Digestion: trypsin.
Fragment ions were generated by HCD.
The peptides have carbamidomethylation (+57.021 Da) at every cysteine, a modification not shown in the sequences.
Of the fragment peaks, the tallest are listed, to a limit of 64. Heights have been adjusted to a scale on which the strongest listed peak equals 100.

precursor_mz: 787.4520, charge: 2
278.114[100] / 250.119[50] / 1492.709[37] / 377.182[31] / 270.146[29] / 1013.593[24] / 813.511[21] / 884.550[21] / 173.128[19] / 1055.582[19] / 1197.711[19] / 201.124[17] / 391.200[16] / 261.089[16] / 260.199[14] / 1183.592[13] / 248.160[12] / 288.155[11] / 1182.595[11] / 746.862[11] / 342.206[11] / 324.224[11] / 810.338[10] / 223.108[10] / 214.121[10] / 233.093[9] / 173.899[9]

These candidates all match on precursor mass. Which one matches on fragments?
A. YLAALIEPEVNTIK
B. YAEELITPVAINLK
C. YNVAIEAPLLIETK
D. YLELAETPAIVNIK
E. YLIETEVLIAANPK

Which one? C, YNVAIEAPLLIETK. Matched b and y ions stand at 1 for A, 1 for B, 6 for C, 1 for D and 0 for E.

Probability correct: 99%
Annotation: b2 at 278.114, a2 at 250.119, b3 at 377.182, y9 at 1013.593, y7 at 813.511, y8 at 884.550, b2-NH3 at 261.089, y2 at 248.160, int(NV) at 214.121